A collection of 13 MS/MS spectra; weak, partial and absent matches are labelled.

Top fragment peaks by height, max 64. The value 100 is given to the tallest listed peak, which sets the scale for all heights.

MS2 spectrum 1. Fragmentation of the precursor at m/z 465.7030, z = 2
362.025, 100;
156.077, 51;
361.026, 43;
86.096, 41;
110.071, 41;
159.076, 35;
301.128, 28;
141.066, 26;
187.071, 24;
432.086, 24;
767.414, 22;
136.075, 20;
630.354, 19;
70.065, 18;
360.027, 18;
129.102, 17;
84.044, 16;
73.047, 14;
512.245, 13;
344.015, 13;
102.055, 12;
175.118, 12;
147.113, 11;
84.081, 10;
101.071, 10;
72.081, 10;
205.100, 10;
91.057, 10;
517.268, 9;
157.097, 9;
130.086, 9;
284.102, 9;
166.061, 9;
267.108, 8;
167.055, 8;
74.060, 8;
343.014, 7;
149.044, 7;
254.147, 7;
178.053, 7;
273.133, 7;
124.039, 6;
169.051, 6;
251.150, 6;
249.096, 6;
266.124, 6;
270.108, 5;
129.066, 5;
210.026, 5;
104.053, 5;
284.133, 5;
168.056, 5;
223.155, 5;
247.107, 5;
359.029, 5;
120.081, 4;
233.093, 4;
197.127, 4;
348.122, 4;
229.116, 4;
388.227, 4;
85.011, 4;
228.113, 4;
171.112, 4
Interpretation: GETMDLQH
Confidence: fairly high, 95%
Modifications: none
Calculated monoisotopic mass: 929.3913 Da
Share of listed intensity explained: 32%
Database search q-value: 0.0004
Ion assignments: y1+ +H (156.08) | y2+ +Q (284.13) | y4+ +DL (512.25) | b2+ +GE (187.07) | y2-H2O+ (266.12) | y2-NH3+ (267.11) | b3-H2O+ (270.11) | a2+ (159.08) | TMD internal (348.12) | T immonium (74.06) | E-H2O immonium (84.04) | L/I immonium (86.10) | Q immonium (101.07) | E immonium (102.06) | M immonium (104.05) | H immonium (110.07)

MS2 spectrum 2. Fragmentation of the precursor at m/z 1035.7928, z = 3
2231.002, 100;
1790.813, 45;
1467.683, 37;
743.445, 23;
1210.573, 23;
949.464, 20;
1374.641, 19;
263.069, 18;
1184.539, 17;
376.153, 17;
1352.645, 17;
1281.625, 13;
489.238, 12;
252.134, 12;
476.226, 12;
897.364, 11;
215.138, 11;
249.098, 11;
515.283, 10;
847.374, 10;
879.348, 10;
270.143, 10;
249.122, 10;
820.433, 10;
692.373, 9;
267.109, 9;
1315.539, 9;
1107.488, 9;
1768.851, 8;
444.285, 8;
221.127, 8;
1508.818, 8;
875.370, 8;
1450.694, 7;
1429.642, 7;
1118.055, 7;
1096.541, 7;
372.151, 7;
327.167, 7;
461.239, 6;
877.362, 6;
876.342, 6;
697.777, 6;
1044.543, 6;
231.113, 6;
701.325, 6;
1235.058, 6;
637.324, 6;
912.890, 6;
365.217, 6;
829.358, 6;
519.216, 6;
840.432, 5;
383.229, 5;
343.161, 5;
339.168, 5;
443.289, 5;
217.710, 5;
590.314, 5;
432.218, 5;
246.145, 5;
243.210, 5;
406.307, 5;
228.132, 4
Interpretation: FTLDC[Carbamidomethyl]THPVEDGIMDAANFEQFLQER, carrying a sodium ion in place of a proton (+21.982 Da) at an undetermined site
Confidence: fairly high, 90%
Ion assignments: y3+ +QER (432.22) | y5+ +FL (692.37) | y6+ +Q (820.43) | y7+ +E (949.46) | y8+ +F (1096.54) | y9+ +N (1210.57) | y10+ +A (1281.63) | y11+ +A (1352.65) | y12+ +D (1467.68) | y15+ +GIM (1768.85) | y19+ (2231.00) | y20++ +H (1184.54) | y21++ +T (1235.06) | b2+ +FT (249.12) | b7+ (875.37) | b12++ (697.78) | b15++ +IMD (877.36) | b16++ +A (912.89) | y19-NH3++ (1107.49) | b2-H2O+ (231.11) | a2+ (221.13) | a7+ (847.37) | TL internal (215.14) | DAAN internal (372.15) | NFEQ internal (519.22)

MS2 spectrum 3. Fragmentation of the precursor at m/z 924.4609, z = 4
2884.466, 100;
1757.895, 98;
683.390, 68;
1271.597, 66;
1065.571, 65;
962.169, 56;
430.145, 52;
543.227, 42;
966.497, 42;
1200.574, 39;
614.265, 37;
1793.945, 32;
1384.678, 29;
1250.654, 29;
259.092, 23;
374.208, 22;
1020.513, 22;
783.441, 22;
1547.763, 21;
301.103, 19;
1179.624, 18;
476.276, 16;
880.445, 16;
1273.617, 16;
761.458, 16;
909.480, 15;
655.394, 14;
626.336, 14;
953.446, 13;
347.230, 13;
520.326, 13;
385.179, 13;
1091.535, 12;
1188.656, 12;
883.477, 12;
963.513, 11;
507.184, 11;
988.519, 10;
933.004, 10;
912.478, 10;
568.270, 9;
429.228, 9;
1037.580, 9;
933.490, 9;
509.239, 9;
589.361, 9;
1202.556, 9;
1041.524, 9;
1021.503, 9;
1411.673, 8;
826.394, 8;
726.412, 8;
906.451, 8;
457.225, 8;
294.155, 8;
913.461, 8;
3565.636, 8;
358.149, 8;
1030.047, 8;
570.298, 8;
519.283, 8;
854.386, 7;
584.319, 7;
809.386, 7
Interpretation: LLVGHYPEGVNAQTNN[Deamidated]GATPLYLAC[Carbamidomethyl]QEGHLEVTK
Confidence: medium, 65%
Other contenders: LLVGHYPEGVNAQTN[Deamidated]NGATPLYLAC[Carbamidomethyl]QEGHLEVTK [very low, 15%]
Ion assignments, taking the likeliest candidate: y3+ +VTK (347.23) | y4+ +E (476.28) | y5+ +L (589.36) | y6+ +H (726.41) | y7+ +G (783.44) | y8+ +E (912.48) | y10+ +C[Carbamidomethyl]Q (1200.57) | y11+ +A (1271.60) | y12+ +L (1384.68) | y13+ +Y (1547.76) | y15+ +PL (1757.90) | b5+ (520.33) | b6+ +Y (683.39) | b8+ +PE (909.48) | b9+ +G (966.50) | b10+ +V (1065.57) | b11+ +N (1179.62) | b12+ +A (1250.65) | a6+ (655.39) | a10+ (1037.58) | VGH internal (294.16) | GHY internal (358.15) | PLY internal (374.21) | PEGVNA internal (568.27)

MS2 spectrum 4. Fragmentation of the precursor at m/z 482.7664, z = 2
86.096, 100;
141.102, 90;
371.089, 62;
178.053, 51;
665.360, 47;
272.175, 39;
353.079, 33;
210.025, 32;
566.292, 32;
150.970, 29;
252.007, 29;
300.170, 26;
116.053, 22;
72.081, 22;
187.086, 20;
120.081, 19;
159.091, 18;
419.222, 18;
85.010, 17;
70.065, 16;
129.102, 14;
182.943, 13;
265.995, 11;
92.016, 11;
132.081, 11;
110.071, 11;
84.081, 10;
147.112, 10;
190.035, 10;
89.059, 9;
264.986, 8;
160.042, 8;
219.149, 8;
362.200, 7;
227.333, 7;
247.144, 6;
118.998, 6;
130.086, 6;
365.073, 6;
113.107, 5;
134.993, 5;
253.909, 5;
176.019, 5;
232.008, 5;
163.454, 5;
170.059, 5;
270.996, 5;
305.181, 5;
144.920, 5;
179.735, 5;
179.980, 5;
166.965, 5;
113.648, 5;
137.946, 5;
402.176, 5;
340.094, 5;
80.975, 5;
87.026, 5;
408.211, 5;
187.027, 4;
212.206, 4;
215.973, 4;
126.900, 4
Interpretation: no peptide assigned

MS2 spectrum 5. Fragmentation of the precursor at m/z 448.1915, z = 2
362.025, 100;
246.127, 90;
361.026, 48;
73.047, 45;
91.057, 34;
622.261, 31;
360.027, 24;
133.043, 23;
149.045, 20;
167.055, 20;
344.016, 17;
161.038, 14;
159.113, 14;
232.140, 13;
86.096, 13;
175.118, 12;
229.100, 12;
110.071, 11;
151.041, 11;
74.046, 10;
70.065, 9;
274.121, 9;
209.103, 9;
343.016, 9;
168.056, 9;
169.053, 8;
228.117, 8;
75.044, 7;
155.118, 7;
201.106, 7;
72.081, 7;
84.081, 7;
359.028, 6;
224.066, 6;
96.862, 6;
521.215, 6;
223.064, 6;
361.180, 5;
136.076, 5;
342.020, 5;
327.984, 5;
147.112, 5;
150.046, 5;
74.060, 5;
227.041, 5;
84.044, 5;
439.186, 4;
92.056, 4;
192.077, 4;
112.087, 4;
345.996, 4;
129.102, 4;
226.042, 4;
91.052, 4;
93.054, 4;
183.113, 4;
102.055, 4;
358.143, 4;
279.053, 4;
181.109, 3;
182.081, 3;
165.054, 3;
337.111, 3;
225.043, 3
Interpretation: C[Carbamidomethyl]ITC[Carbamidomethyl]EGR
Confidence: medium, 70%
Ion assignments: y1+ +R (175.12) | y2+ +G (232.14) | y3+ +E (361.18) | y4+ +C[Carbamidomethyl] (521.22) | y5+ +T (622.26) | b2+ +C[Carbamidomethyl]I (274.12) | a1+ (133.04) | a2+ (246.13) | precursor-H2O++ (439.19) | T immonium (74.06) | E-H2O immonium (84.04) | L/I immonium (86.10) | E immonium (102.06) | R-NH3 immonium (112.09)

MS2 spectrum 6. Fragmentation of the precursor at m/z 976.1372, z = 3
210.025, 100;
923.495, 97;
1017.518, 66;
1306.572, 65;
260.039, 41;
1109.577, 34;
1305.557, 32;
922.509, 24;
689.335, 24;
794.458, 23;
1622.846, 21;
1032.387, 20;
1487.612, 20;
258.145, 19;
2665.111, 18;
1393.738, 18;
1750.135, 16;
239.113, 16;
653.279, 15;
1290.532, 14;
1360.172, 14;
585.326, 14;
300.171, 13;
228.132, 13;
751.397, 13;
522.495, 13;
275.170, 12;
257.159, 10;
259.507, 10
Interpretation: Q[Deamidated]RPIQGLEWIGNIDPSDSETHYNQK
Confidence: medium, 65%
Other contenders: QRPIQ[Deamidated]GLEWIGNIDPSDSETHYNQK [very low, 20%]
The fragments leave the site open.
Ion assignments, taking the likeliest candidate: y2+ +QK (275.17) | y5+ +HYN (689.34) | y11+ (1305.56) | y11++ (653.28) | b7+ (794.46) | b8+ +E (923.50) | b9+ +W (1109.58) | b12+ +IGN (1393.74) | y2-H2O+ (257.16) | y2-NH3+ (258.15)

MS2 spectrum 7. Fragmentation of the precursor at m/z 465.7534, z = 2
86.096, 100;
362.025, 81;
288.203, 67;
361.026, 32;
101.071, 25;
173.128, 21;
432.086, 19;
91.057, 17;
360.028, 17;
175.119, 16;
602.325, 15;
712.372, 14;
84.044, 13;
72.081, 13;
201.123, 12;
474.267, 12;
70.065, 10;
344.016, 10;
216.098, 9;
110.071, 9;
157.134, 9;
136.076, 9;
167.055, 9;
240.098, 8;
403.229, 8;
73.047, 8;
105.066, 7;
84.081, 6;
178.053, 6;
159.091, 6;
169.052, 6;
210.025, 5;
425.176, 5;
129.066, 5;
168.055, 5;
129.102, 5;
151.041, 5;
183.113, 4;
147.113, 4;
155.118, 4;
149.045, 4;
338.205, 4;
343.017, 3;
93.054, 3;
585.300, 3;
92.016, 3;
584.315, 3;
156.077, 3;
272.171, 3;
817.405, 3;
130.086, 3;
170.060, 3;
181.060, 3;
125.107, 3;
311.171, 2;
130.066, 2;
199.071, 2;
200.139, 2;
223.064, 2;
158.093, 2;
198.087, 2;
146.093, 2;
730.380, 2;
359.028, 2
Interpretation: LSQQADLR
Confidence: high, 99%
Modifications: none
Calculated monoisotopic mass: 929.4930 Da
Share of listed intensity explained: 47%
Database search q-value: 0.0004
Ion assignments: y1+ +R (175.12) | y2+ +L (288.20) | y3+ +D (403.23) | y4+ +A (474.27) | y5+ +Q (602.33) | y6+ +Q (730.38) | b2+ +LS (201.12) | y1-NH3+ (158.09) | y5-H2O+ (584.32) | y5-NH3+ (585.30) | y6-H2O+ (712.37) | b2-H2O+ (183.11) | b3-H2O+ (311.17) | a2+ (173.13) | SQ-H2O internal (198.09) | SQ internal (216.10) | Q-NH3 immonium (84.04) | L/I immonium (86.10) | Q immonium (101.07)

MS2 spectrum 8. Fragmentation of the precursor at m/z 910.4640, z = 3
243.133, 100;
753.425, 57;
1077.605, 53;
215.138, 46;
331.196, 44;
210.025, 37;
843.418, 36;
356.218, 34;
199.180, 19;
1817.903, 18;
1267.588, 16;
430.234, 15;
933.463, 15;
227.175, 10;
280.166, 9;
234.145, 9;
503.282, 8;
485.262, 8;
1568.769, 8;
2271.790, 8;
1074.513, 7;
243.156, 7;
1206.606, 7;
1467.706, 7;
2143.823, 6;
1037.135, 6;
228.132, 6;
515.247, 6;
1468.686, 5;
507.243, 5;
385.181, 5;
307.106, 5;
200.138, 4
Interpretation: IEIIEYTPTVTSLGHTEPGGEATPSK picked at isotope +2
Confidence: fairly high, 90%
Modifications: none
Calculated monoisotopic mass: 2726.3651 Da
Share of listed intensity explained: 58%
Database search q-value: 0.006
Ion assignments: y2+ +SK (234.15) | y3+ +P (331.20) | y5+ +AT (503.28) | y9+ (843.42) | y13+ (1267.59) | y15+ +SL (1467.71) | y16+ +T (1568.77) | y19++ +PTV (933.46) | b2+ +IE (243.13) | b3+ +I (356.22) | a2+ (215.14) | II-CO internal (199.18) | II internal (227.18) | EIIE internal (485.26) | IEYT internal (507.24)

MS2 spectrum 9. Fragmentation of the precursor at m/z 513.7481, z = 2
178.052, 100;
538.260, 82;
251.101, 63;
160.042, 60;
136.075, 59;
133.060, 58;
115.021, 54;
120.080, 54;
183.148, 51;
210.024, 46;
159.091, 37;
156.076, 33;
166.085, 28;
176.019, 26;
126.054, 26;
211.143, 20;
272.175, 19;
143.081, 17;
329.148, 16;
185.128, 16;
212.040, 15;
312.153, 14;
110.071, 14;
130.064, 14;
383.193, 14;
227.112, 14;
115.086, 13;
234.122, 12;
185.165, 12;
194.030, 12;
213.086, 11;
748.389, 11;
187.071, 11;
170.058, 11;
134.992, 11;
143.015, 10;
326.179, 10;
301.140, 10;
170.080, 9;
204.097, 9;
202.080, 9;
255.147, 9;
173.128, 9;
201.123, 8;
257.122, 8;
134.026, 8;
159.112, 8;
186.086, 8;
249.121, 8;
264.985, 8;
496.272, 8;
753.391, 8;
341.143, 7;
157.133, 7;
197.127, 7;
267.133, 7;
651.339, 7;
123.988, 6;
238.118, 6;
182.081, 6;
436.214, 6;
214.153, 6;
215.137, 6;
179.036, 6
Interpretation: DYPLPDVAH
Confidence: high, 99%
Modifications: none
Calculated monoisotopic mass: 1025.4818 Da
Share of listed intensity explained: 24%
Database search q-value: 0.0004
Ion assignments: y1+ +H (156.08) | y2+ +A (227.11) | y3+ +V (326.18) | y5+ +PD (538.26) | y6+ +L (651.34) | y7+ +P (748.39) | a2+ (251.10) | PDV internal (312.15) | H immonium (110.07) | Y immonium (136.08)

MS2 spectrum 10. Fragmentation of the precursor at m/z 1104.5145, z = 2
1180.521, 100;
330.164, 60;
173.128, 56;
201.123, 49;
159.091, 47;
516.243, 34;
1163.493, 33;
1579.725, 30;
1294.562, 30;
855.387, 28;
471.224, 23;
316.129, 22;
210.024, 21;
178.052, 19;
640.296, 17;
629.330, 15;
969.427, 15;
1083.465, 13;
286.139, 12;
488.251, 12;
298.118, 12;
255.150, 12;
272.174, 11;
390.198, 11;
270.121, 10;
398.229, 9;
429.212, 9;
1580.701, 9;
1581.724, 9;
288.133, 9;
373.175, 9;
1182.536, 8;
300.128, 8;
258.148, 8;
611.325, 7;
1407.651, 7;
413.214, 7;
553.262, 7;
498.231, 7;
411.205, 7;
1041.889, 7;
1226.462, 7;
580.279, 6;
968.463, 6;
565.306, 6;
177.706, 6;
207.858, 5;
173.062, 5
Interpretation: SLEWIGDINPNNGGTSYNQ[Deamidated]K
Confidence: medium, 75%
Other contenders: SLEWIGDINPNNGGTSYN[Deamidated]QK [very low, 25%]
The fragments leave the site open.
Ion assignments, taking the likeliest candidate: y3+ +NQ[Deamidated]K (390.20) | y4+ +Y (553.26) | y5+ +S (640.30) | y8+ +GGT (855.39) | y9+ +N (969.43) | y10+ +N (1083.47) | y11+ +P (1180.52) | y12+ +N (1294.56) | y13+ +I (1407.65) | b2+ +SL (201.12) | b3+ +E (330.16) | b4+ +W (516.24) | b5+ +I (629.33) | y3-NH3+ (373.18) | y11-NH3+ (1163.49) | b4-H2O+ (498.23) | b5-H2O+ (611.33) | a2+ (173.13) | a4+ (488.25) | IGD internal (286.14) | EW-CO internal (288.13) | EW-H2O internal (298.12) | EW internal (316.13) | LEW-H2O internal (411.21) | LEW internal (429.21) | W immonium (159.09)

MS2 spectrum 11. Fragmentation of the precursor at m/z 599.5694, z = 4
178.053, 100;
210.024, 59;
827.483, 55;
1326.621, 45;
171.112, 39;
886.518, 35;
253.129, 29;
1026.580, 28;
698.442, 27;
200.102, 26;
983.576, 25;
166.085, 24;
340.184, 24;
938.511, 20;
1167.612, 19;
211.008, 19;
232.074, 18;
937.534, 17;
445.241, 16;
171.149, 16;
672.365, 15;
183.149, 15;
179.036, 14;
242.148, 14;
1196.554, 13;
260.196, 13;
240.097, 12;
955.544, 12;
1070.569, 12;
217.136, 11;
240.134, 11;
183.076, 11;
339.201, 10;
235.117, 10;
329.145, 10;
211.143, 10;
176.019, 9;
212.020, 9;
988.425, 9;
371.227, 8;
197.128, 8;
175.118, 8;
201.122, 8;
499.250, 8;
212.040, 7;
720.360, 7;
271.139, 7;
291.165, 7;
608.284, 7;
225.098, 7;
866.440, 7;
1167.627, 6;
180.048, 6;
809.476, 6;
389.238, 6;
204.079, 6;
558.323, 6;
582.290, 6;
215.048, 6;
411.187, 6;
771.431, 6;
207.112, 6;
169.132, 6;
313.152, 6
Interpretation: PVHPIQTAQQQPPAMVNISGGPK
Confidence: fairly high, 90%
Modifications: none
Calculated monoisotopic mass: 2394.2478 Da
Share of listed intensity explained: 9%
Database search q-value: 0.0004
Ion assignments: y5+ (445.24) | y6+ +I (558.32) | y7+ +N (672.37) | y8+ +V (771.43) | y11+ +PAM (1070.57) | y12+ +P (1167.61) | b2+ +PV (197.13) | a2+ (169.13)

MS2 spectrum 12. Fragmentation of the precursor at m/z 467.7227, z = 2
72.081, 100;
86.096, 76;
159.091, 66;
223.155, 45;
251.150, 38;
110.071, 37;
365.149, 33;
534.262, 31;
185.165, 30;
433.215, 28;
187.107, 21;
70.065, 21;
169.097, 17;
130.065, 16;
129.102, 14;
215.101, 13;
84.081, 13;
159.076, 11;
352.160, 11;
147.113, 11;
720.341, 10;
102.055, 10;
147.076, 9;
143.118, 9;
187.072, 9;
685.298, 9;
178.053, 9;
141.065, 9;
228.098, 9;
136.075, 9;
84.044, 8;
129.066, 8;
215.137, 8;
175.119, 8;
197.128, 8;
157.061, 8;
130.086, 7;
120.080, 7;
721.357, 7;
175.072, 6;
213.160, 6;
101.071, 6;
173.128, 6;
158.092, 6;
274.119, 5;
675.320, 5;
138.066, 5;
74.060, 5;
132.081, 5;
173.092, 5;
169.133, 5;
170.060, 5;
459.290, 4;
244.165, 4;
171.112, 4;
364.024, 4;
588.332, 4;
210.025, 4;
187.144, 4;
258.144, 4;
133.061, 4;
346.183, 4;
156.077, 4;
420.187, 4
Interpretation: VDWTSNGR
Confidence: high, 98%
Modifications: none
Calculated monoisotopic mass: 933.4304 Da
Share of listed intensity explained: 34%
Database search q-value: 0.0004
Ion assignments: y1+ +R (175.12) | y3+ +NG (346.18) | y4+ +S (433.22) | y5+ +T (534.26) | y6+ +W (720.34) | b2+ +VD (215.10) | y1-NH3+ (158.09) | y6-NH3++ (352.16) | b6-H2O+ (685.30) | a2+ (187.11) | V immonium (72.08) | T immonium (74.06) | W immonium (159.09)

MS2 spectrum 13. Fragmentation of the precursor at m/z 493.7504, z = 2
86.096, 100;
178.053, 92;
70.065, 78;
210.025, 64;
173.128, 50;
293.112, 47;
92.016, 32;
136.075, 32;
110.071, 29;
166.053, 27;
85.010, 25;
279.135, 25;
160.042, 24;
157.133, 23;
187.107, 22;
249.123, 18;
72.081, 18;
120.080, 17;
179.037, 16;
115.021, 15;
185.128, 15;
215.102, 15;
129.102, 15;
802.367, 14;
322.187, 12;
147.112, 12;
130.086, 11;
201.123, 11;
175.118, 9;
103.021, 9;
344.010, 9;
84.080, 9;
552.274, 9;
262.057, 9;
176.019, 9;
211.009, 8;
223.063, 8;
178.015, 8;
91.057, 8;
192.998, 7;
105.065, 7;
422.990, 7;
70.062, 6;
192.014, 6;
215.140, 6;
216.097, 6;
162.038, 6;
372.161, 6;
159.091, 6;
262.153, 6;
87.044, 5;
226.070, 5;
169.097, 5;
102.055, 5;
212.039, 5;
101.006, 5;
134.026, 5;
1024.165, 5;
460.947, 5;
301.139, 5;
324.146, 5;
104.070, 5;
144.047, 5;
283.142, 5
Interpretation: no reliable match

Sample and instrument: Sample: Mus musculus. The study examines how loss of the IQ-motif protein IQCN causes sperm head defects and fertilization failure. Calmodulin was immunoprecipitated from testes of wild-type and Iqcn knockout mice (two per group) and co-precipitated proteins were quantified label-free by LC-MS to find calmodulin-binding proteins altered by IQCN loss. Protease: trypsin. Instrument = Q Exactive HF. Multiply charged fragments may be listed at their singly charged m/z, since the data were charge-deconvoluted.